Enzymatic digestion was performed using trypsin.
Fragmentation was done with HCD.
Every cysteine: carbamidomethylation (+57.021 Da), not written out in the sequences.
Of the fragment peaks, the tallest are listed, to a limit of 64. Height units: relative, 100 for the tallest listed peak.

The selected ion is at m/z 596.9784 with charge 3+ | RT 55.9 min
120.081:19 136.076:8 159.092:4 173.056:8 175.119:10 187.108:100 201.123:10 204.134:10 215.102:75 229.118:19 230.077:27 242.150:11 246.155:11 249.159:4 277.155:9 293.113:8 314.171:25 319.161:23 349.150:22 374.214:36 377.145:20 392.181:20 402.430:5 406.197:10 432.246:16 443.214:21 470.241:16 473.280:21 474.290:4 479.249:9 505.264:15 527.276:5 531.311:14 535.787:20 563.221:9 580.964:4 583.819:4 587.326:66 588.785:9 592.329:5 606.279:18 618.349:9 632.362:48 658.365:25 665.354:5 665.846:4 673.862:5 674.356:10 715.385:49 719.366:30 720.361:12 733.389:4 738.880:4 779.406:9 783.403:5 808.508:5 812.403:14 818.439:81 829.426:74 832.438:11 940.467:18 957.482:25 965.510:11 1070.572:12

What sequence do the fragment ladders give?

The precursor sits at m/z 596.9784 with charge 3+, so the neutral mass is 1787.913 Da.

The y series is read from the C-terminus and starts from water plus a proton (19.018):
y1 175.119: +156.101 = R
y2 246.155: +71.036 = A
y3 374.214: +128.059 = Q
y4 473.280: +99.066 = V
y5 587.326: +114.046 = N
y6 658.365: +71.039 = A
y7 715.385: +57.020 = G
y8 829.426: +114.041 = N
y9 957.482: +128.056 = Q
y10 1070.572: +113.090 = L/I
Intact peptide (MH+) less the final y ion: 718.35 = an unresolved gap

Reading the b ions from the N-terminus, with a proton (1.007) as the start:
b2 215.102: +214.095 = possibly D + V
b3 314.171: +99.069 = V
b4 443.214: +129.043 = E
b5 606.279: +163.065 = Y
b6 719.366: +113.087 = L/I
b7 832.438: +113.072 = L/I

Putting the steps together: <214.095>VEYLLQNGANVQAR. This is not a full sequence. Mass does not tell L from I, so L stands for either.

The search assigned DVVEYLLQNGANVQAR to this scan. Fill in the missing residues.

DV accounts for the 214.095 gap (calc. 214.095).
Calculated mass 1787.917 Da; observed 1787.913 Da.

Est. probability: 99%
Fragment assignments:
| m/z | ion |
|---|---|
| 175.119 | y1 |
| 246.155 | y2 |
| 374.214 | y3 |
| 473.280 | y4 |
| 587.326 | y5 |
| 658.365 | y6 |
| 715.385 | y7 |
| 829.426 | y8 |
| 957.482 | y9 |
| 479.249 | y9++ |
| 1070.572 | y10 |
| 535.787 | y10++ |
| 592.329 | y11++ |
| 673.862 | y12++ |
| 215.102 | b2 |
| 314.171 | b3 |
| 443.214 | b4 |
| 606.279 | b5 |
| 719.366 | b6 |
| 832.438 | b7 |
| 812.403 | y8-NH3 |
| 940.467 | y9-NH3 |
| 527.276 | y10-NH3++ |
| 583.819 | y11-NH3++ |
| 665.354 | y12-NH3++ |
| 779.406 | y14-NH3++ |
| 187.108 | a2 |
| 201.123 | internal VE-CO |
| 229.118 | internal VE |
| 242.150 | internal LQ |
| 249.159 | internal YL-CO |
| 277.155 | internal YL |
| 293.113 | internal EY |
| 392.181 | internal VEY |
| 406.197 | internal EYL |
| 505.264 | internal VEYL |
| 136.076 | Imm-Y |